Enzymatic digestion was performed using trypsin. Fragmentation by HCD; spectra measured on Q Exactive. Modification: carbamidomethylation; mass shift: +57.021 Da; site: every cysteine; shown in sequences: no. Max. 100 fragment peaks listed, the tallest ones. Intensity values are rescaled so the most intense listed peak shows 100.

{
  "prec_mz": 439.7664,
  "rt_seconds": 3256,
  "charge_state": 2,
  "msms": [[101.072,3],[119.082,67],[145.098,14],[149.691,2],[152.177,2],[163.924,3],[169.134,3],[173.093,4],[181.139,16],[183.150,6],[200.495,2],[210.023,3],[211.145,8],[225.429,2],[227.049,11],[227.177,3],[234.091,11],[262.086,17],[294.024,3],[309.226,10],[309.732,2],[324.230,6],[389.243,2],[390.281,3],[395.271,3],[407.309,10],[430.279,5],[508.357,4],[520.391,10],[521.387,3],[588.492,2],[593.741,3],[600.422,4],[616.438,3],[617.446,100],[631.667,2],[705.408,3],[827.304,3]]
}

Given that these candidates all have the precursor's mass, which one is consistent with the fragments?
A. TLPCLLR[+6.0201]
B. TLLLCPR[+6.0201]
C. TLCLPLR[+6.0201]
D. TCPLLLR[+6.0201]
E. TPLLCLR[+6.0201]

TCPLLLR[+6.0201], option D. b and y ion matches: 3 for A, 2 for B, 2 for C, 7 for D and 2 for E.

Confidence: secure, 99%
Fragment annotation:
181.139 y1
407.309 y3
520.391 y4
617.446 y5
309.226 y5²⁺
389.243 y6²⁺
262.086 b2
390.281 y3-NH3
600.422 y5-NH3
234.091 a2
183.150 int(PL-CO)
211.145 int(PL)
227.177 int(LL)
324.230 int(PLL)